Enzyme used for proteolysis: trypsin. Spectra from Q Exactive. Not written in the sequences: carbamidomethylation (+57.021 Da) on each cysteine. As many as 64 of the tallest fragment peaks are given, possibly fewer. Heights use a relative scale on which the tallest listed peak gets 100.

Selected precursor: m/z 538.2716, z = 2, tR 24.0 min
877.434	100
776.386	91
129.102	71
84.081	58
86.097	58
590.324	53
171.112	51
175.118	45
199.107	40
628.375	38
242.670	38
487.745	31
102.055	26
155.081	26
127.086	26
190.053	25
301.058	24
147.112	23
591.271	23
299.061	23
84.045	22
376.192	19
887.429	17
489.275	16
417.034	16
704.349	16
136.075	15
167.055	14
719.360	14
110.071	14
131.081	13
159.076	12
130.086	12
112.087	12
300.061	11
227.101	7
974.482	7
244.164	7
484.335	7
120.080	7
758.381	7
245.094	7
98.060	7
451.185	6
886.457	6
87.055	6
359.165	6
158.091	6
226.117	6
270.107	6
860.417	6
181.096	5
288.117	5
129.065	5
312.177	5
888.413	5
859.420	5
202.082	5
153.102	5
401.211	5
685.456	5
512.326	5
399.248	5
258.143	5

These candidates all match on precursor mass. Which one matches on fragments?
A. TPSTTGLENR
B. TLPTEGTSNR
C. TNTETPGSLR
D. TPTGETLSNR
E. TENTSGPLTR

D, TPTGETLSNR. Number of matched b and y ions: 5 for A, 4 for B, 3 for C, 10 for D and 3 for E.

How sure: very high
Peaks accounted for: y1 175.12, y3 376.19, y4 489.28, y5 590.32, y6 719.36, y7 776.39, y8 877.43, y9 974.48, y9++ 487.75, b2 199.11, y1-NH3 158.09, y3-NH3 359.17, y7-H2O 758.38, y8-H2O 859.42, b2-H2O 181.10, a2 171.11, int(TG-CO) 131.08, int(TG) 159.08, int(SN) 202.08, int(TGE-H2O) 270.11, int(TGE) 288.12, imm. E-H2O 84.05, imm. L/I 86.10, imm. N 87.06, imm. E 102.06, imm. R-NH3 112.09